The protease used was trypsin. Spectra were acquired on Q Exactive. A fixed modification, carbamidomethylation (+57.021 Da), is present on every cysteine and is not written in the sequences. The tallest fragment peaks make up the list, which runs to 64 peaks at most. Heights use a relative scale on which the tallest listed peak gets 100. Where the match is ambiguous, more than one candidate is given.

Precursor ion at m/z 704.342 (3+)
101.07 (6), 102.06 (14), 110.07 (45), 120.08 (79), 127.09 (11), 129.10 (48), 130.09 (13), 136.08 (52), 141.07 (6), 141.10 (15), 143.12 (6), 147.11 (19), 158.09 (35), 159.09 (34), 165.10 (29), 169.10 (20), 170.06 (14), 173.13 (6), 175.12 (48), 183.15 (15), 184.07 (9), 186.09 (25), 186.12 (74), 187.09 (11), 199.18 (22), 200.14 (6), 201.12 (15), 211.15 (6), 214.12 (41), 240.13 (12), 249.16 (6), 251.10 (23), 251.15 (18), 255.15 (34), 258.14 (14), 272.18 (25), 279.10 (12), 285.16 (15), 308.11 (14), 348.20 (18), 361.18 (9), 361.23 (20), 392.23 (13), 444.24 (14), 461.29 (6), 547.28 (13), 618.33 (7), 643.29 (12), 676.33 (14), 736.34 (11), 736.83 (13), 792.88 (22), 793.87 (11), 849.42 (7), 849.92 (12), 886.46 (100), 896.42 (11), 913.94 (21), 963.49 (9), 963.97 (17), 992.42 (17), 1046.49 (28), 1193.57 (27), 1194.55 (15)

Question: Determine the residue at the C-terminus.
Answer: Arginine [R].

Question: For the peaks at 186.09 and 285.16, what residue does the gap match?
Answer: That is a gap of 99.07, so it matches valine (V) (residue mass 99.07).

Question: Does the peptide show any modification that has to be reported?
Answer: No, there is none to report.

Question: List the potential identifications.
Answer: NAVEILWHRPACSSWER, almost certain, 99%

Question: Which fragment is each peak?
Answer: imm. E (102.06); imm. H (110.07); a2 (158.09); imm. W (159.09); y1 (175.12); b2 (186.09); b3 (285.16); y10²⁺ (643.29); y11²⁺ (736.34); y11²⁺ isotope (736.83); y12²⁺ (792.88); y13²⁺ (849.42); y13²⁺ isotope (849.92); y14²⁺ (913.94); b8 (963.49); y8 (992.42)

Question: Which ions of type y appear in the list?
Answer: y1, y8, y10, y11, y12, y13 and y14.